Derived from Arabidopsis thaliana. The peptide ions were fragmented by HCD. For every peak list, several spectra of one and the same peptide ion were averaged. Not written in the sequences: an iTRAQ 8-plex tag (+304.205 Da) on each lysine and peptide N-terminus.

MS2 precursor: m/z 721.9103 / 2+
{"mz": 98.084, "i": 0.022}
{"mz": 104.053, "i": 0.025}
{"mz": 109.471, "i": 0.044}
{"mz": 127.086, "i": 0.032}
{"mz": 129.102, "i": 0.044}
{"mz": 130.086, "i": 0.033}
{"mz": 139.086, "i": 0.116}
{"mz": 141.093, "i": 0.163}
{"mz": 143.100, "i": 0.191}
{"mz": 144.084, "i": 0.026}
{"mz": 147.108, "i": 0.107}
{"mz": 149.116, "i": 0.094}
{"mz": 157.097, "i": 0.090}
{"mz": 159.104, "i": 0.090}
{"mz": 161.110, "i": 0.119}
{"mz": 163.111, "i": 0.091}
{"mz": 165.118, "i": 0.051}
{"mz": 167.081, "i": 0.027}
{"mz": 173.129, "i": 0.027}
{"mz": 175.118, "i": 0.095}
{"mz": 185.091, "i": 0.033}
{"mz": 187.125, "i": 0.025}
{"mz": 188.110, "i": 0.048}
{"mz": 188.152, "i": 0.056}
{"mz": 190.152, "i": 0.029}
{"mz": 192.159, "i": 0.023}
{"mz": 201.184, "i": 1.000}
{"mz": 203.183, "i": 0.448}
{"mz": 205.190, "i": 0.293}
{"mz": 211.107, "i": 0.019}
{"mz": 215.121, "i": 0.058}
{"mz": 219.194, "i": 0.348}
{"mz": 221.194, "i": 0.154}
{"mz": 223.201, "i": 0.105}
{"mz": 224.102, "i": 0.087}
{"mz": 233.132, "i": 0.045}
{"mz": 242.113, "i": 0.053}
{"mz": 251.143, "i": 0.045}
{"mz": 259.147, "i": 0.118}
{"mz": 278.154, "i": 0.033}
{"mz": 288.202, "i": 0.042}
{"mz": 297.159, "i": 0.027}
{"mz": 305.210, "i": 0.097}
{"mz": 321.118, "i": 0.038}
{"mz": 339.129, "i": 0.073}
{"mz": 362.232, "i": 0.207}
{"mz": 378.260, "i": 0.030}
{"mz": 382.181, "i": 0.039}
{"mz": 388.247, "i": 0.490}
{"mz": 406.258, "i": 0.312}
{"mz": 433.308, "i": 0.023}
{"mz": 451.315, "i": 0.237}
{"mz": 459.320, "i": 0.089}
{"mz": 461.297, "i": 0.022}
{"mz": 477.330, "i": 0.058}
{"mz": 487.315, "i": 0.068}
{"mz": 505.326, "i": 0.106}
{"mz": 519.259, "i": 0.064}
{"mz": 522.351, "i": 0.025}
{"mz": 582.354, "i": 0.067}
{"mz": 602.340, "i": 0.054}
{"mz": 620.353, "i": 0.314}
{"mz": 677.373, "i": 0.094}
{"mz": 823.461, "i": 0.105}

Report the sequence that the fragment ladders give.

The precursor, m/z 721.9103 with charge state 2+, has neutral mass 1441.806 Da.

y series from the C-terminal end, starting value H2O + H+ (19.018):
y1 451.315: +432.297 = K(+304.21)
y2 582.354: +131.039 = M
y 823.461: +241.107 = a stretch that the mass alone does not identify
Spacing between the final y ion and MH+: 619.35 = a stretch that the mass alone does not identify

Reading the b ions from the N-terminus, with a proton (1.007) as the start:
b1 406.258: +405.251 = T with the terminal +304.21
b2 505.326: +99.068 = V
b3 620.353: +115.027 = D
b4 677.373: +57.020 = G

The complement of y 582.354 lies 184.09 from b 677.373: a gap (could be P + S, in either order)

Putting the steps together: TVDG{184.09}MK. This is not a full sequence.

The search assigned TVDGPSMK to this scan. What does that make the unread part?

184.09 = PS (calculated 184.085)
The peptide's calculated mass is 1441.806 Da.

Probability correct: 99%
Marked peaks:
mz,ion
451.315,y1
582.354,y2
823.461,y5
406.258,b1
505.326,b2
620.353,b3
677.373,b4
433.308,y1-H2O
487.315,b2-H2O
602.340,b3-H2O
378.260,a1
477.330,a2
224.102,int GPS-H2O
242.113,int GPS
104.053,immonium M
305.210,whole tag